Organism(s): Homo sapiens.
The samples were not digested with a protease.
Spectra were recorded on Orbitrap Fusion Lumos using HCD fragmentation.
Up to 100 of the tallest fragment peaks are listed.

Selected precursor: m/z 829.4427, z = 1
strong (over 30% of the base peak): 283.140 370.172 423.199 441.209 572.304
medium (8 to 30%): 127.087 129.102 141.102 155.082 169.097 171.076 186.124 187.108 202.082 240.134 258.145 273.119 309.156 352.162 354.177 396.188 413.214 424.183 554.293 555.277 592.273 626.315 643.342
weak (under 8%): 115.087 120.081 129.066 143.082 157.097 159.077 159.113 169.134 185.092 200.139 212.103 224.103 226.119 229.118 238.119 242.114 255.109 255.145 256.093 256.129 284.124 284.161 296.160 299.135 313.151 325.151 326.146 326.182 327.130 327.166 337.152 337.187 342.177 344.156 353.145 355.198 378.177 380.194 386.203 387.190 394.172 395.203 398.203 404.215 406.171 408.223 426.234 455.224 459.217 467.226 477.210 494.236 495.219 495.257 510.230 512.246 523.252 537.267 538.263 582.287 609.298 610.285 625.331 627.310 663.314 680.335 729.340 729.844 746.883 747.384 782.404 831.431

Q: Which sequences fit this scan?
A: SVAPANSAL
Conf.: 0.99

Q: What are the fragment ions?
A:
- 159.113: a(2)
- 187.108: b(2)
- 240.134: internal-APA
- 255.109: internal-ANS-H2O
- 258.145: b(3)
- 273.119: internal-ANS
- 283.140: internal-PAN
- 337.187: b(4)-H2O
- 344.156: internal-ANSA
- 354.177: internal-APAN
- 355.198: b(4)
- 370.172: internal-PANS
- 386.203: y(4)-H2O
- 387.190: y(4)-NH3
- 404.215: y(4)
- 408.223: b(5)-H2O
- 426.234: b(5)
- 441.209: internal-PANSA
- 523.252: b(6)-NH3
- 554.293: y(6)-H2O
- 555.277: y(6)-NH3
- 572.304: y(6)
- 609.298: b(7)-H2O
- 610.285: b(7)-NH3
- 625.331: y(7)-H2O
- 626.315: y(7)-NH3
- 627.310: b(7)
- 643.342: y(7)
- 680.335: b(8)-H2O

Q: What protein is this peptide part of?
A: PDZ and LIM domain protein 5 (PDLIM5, Q96HC4), residues 385 to 393.

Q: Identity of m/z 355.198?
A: The ion at m/z 355.198 is b(4), corresponding to the first 4 residues (SVAP), charge 1+.

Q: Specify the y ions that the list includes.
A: y4, y6 and y7.